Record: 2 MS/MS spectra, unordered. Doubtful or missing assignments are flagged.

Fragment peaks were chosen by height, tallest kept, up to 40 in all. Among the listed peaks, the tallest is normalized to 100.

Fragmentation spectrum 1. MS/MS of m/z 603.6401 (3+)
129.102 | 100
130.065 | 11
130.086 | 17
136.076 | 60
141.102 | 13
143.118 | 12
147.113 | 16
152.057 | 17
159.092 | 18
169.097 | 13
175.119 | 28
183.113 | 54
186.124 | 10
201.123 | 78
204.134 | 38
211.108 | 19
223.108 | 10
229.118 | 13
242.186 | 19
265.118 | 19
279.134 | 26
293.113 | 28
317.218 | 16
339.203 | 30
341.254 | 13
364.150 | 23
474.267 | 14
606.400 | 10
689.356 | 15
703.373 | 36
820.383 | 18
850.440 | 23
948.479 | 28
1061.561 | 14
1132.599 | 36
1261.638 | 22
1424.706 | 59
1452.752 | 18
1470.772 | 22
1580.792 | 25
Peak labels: 147.113 y1, 820.383 y6, 948.479 y7, 1061.561 y8, 1132.599 y9, 1261.638 y10, 1424.706 y11, 1580.792 y13, 229.118 b2, 129.102 y1-H2O, 130.086 y1-NH3, 242.186 y2-H2O, 211.108 b2-H2O, 201.123 a2, 265.118 internal-YE-CO, 293.113 internal-YE, 364.150 internal-YEA, 136.076 imm(Y), 159.092 imm(W)
Best candidate: EVGVYEALKDD[Carbamidomethyl]SWLK, speculative or EVGVYEALKD[Carbamidomethyl]DSWLK, speculative
Measured neutral mass: 1807.898 Da

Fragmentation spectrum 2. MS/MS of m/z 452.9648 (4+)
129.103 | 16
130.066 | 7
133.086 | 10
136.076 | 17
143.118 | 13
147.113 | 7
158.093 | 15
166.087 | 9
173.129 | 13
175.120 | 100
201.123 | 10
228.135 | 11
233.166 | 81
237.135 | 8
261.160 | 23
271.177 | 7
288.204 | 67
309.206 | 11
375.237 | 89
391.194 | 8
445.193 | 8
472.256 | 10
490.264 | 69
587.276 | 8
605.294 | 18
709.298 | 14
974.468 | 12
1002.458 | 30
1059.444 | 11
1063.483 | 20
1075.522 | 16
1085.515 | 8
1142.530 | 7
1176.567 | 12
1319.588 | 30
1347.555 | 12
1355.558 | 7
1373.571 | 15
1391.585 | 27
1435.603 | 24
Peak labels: 175.120 y1, 288.204 y2, 375.237 y3, 490.264 y4, 605.294 y5, 1435.603 y13, 261.160 b2, 1002.458 b9, 1319.588 b12, 158.093 y1-NH3, 271.177 y2-NH3, 472.256 y4-H2O, 587.276 y5-H2O, 709.298 y13-H2O^2+, 233.166 a2, 974.468 a9, 173.129 internal-LS-CO, 201.123 internal-LS, 228.135 internal-IGG
Best candidate: LFIGGLSFETTDDSLR, carrying a calcium ion in place of two protons (+37.947 Da) at an undetermined site, good
Measured neutral mass: 1807.830 Da

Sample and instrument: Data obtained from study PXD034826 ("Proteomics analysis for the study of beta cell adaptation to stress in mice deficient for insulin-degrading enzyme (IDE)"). In terms of species, the sample is from Mus musculus. The protease used was trypsin. The instrument in this experiment was timsTOF. These are deconvoluted peaks, so an ion of higher charge, the precursor included, can appear at its 1+ m/z.